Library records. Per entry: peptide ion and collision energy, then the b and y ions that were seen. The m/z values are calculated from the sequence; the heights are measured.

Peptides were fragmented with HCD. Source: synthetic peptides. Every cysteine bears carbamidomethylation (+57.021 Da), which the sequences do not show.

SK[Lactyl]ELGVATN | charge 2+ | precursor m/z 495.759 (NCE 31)
[
133.061	999 = y1,
234.108	369 = y2,
288.155	281 = b2,
305.146	135 = y3,
379.208	8 = b7++,
404.214	11 = y4,
417.198	340 = b3,
429.732	12 = b8++,
452.243	65 = y8++,
530.282	68 = b4,
574.320	23 = y6,
587.304	135 = b5,
686.372	341 = b6,
703.362	6 = y7,
757.409	58 = b7,
858.457	46 = b8
]

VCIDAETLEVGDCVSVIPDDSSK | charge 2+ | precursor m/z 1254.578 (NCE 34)
[
147.113	48 = y1,
234.145	45 = y2,
260.106	131 = b2,
321.177	76 = y3,
436.204	122 = y4,
488.217	47 = b4,
648.284	999 = y6,
761.368	174 = y7,
947.468	89 = y9,
1031.471	50 = b9,
1378.615	76 = y13
]

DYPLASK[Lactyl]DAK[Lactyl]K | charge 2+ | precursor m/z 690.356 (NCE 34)
[
147.113	157 = y1,
279.098	119 = b2,
347.229	162 = y2,
376.150	143 = b3,
418.266	155 = y3,
489.234	42 = b4,
502.785	22 = y8++,
533.293	163 = y4,
551.311	641 = y9++,
733.409	139 = y5,
820.441	561 = y6,
847.420	21 = b7,
891.478	999 = y7,
1004.562	417 = y8,
1101.615	383 = y9
]

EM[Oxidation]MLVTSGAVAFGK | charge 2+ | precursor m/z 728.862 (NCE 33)
[
147.113	999 = y1,
204.134	429 = y2,
351.203	372 = y3,
408.126	357 = b3,
419.227	339 = y9++,
422.240	365 = y4,
521.210	80 = b4,
521.308	85 = y5,
649.367	133 = y7,
664.341	72 = y13++,
736.399	292 = y8,
837.446	764 = y9,
936.515	301 = y10,
1049.599	204 = y11
]

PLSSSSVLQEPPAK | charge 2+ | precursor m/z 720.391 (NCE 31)
[
147.113	249 = y1,
211.144	490 = b2,
218.150	83 = y2,
298.176	208 = b3,
315.203	193 = y3,
385.208	59 = b4,
412.255	999 = y4,
472.240	67 = b5,
541.298	59 = y5,
559.272	95 = b6,
658.341	53 = b7,
669.357	87 = y6,
771.425	25 = b8,
782.441	221 = y7,
881.509	78 = y8,
968.541	61 = y9,
1028.526	41 = b10,
1055.573	159 = y10,
1125.579	12 = b11,
1142.605	105 = y11,
1229.637	517 = y12,
1293.668	15 = b13,
1342.721	61 = y13
]

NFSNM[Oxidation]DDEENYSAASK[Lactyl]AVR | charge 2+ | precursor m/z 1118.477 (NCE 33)
[
175.119	962 = y1,
262.119	264 = b2,
274.187	128 = y2,
345.224	426 = y3,
545.341	165 = y4,
632.373	595 = y5,
703.410	488 = y6,
774.447	405 = y7,
861.479	999 = y8,
1024.542	599 = y9,
1138.585	670 = y10,
1267.628	360 = y11,
1396.670	113 = y12,
1511.697	180 = y13,
1626.724	261 = y14
]

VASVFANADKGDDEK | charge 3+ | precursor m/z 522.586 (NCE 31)
[
147.113	313 = y1,
171.113	999 = b2,
258.145	784 = b3,
276.155	562 = y2,
346.167	42 = y6++,
391.182	115 = y3,
439.199	49 = y8++,
496.220	225 = y9++,
502.264	10 = b10++,
504.282	337 = b5,
531.739	229 = y10++,
563.231	225 = y5,
575.319	15 = b6,
605.273	981 = y11++,
645.802	5 = b13++,
654.807	165 = y12++,
691.326	174 = y6,
698.323	615 = y13++,
710.323	86 = b14++,
733.842	313 = y14++,
806.353	152 = y7,
877.390	187 = y8,
991.433	304 = y9,
1062.470	310 = y10,
1209.538	208 = y11,
1290.596	20 = b13,
1308.607	5 = y12
]

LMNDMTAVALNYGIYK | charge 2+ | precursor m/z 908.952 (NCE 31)
[
147.113	196 = y1,
245.132	532 = b2,
310.176	565 = y2,
359.175	180 = b3,
423.260	132 = y3,
471.258	40 = y8++,
474.202	660 = b4,
480.282	481 = y4,
520.792	8 = y9++,
605.242	92 = b5,
643.345	380 = y5,
672.355	3 = y12++,
706.290	32 = b6,
757.388	503 = y6,
777.327	39 = b7,
870.472	531 = y7,
876.395	15 = b8,
941.509	999 = y8,
947.432	30 = b9,
1040.578	586 = y9,
1111.615	659 = y10,
1174.559	2 = b11,
1212.662	790 = y11,
1343.703	159 = y12,
1458.730	111 = y13,
1572.773	141 = y14,
1703.813	9 = y15
]

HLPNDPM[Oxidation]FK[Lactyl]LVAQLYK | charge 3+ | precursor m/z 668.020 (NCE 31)
[
147.113	570 = y1,
251.150	999 = b2,
310.176	370 = y2,
337.666	136 = b6++,
361.216	105 = y6++,
411.184	173 = b7++,
423.260	248 = y3,
462.246	136 = b4,
551.319	202 = y4,
577.273	994 = b5,
584.776	192 = b9++,
591.350	46 = y9++,
622.356	509 = y5,
641.318	65 = b10++,
664.868	59 = y10++,
674.326	108 = b6,
690.853	18 = b11++,
713.394	110 = y11++,
721.424	508 = y6,
726.371	88 = b12++,
821.361	249 = b7,
834.508	788 = y7,
968.429	181 = b8,
1034.625	139 = y8,
1168.546	252 = b9,
1181.693	250 = y9,
1281.630	6 = b10,
1540.808	9 = y12
]

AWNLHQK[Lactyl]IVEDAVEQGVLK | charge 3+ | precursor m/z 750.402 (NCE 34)
[
147.113	494 = y1,
258.124	434 = b2,
260.197	465 = y2,
359.265	178 = y3,
416.287	502 = y4,
475.746	722 = b7++,
485.251	529 = b4,
532.288	290 = b8++,
544.345	248 = y5,
673.388	723 = y6,
772.456	502 = y7,
843.493	291 = y8,
950.484	999 = b7,
958.520	859 = y9,
1063.568	631 = b8,
1087.563	609 = y10,
1162.637	415 = b9,
1186.631	803 = y11
]